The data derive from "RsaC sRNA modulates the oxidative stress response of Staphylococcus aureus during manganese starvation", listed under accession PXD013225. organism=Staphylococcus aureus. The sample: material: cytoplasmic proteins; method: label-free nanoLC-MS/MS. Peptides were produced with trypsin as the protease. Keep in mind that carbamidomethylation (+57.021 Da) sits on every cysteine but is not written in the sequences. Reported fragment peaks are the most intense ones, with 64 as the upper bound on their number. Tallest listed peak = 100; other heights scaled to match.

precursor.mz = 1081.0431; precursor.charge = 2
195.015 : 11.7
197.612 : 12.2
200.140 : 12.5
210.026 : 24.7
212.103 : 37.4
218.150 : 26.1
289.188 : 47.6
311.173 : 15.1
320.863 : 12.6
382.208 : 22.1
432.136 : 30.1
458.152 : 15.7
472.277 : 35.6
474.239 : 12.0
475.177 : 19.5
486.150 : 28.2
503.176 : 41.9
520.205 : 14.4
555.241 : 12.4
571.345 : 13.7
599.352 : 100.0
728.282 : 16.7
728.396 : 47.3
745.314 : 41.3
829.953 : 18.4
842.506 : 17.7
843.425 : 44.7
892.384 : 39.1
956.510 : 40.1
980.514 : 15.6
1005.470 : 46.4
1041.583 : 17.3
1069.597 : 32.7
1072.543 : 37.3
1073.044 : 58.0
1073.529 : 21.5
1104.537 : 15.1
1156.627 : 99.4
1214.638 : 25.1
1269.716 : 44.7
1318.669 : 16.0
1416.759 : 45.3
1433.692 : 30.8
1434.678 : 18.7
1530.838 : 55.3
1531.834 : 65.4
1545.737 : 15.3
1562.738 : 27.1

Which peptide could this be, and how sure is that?
  SDDNAKNFISLLDEPNVAAK | 99%

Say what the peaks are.
  200.14 y2-H2O
  212.10 int PN
  218.15 y2
  289.19 y3
  311.17 int PNV
  382.21 int PNVA
  432.14 b4
  475.18 a5
  486.15 b5-NH3
  503.18 b5
  599.35 y6
  728.28 b7-NH3
  728.40 y7
  745.31 b7
  829.95 y15 2+
  843.43 y8
  892.38 b8
  956.51 y9
  1005.47 b9
  1069.60 y10
  1072.54 prec-NH3 2+
  1073.04 prec-NH3 2+ isotope
  1156.63 y11
  1269.72 y12
  1318.67 b12
  1433.69 b13
  1530.84 y14
  1531.83 y14 isotope
  1562.74 b14